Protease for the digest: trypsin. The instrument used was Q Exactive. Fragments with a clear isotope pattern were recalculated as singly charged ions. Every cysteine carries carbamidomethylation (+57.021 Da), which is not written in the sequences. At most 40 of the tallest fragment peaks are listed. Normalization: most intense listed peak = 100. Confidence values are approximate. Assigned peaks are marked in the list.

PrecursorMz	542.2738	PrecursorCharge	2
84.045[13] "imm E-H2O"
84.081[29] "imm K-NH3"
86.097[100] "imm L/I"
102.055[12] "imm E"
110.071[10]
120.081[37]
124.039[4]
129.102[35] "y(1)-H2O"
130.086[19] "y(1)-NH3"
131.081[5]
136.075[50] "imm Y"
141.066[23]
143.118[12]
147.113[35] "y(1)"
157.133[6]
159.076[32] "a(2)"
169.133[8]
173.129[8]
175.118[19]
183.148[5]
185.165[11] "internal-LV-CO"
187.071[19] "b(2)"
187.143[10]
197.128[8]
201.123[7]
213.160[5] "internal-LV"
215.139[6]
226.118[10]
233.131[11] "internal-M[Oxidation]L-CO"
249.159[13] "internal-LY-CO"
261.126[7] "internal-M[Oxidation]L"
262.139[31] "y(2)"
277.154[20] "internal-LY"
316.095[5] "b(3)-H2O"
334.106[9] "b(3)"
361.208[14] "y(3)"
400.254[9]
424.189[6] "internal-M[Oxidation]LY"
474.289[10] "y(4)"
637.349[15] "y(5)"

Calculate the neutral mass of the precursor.
With 1.00728 as the proton mass, (m/z − 1.00728) × 2 = 1082.533 Da.

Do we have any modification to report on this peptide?
Yes, as follows: oxidation on M3.

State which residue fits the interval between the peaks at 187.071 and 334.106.
The step is 147.035; methionine (M) with oxidation has residue mass 147.035 and matches it.

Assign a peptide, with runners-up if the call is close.
GEM[Oxidation]LYLVDK
Est. probability: 99%

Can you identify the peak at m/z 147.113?
For m/z 147.113, the assignment is y(1): the last residue (K), charge 1+.

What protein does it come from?
Protein-disulfide isomerase (CDV28_10743, A0A521G2Y4), residues 99 to 107.